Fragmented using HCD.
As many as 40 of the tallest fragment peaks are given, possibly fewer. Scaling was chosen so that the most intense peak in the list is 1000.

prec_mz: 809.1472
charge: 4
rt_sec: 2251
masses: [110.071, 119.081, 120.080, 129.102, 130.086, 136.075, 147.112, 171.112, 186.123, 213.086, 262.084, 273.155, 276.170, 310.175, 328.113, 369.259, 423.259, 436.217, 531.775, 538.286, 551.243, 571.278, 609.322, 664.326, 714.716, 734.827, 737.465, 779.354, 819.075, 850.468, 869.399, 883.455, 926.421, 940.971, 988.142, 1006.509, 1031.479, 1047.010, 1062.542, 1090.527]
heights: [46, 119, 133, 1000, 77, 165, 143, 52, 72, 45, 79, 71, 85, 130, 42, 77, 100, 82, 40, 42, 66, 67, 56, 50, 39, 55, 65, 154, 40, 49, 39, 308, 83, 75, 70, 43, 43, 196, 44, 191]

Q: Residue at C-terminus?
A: K = lysine.

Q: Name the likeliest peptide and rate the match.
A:
1. SGKYDLDFKSPDDPSRYISPDQLADLYK (99%)

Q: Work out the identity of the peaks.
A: 120.080 [imm(F)]; 129.102 [y1-18]; 130.086 [y1-17]; 136.075 [imm(Y)]; 147.112 [y1]; 186.123 [internal-GK]; 213.086 [internal-PD]; 273.155 [b3]; 276.170 [internal-FK]; 310.175 [y2]; 328.113 [internal-PDD]; 423.259 [y3]; 436.217 [b4]; 531.775 [y9(2+)]; 538.286 [y4]; 551.243 [b5]; 571.278 [b10(2+)]; 609.322 [y5]; 664.326 [b6]; 734.827 [b13(2+)]; 779.354 [b7]; 819.075 [y21(3+)]; 850.468 [y7]; 883.455 [y15(2+)]; 926.421 [b8]; 940.971 [y16(2+)]; 1047.010 [y18(2+)]; 1062.542 [y9]; 1090.527 [y19(2+)]

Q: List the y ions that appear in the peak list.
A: y1, y2, y3, y4, y5, y7, y9, y15, y16, y18, y19 and y21.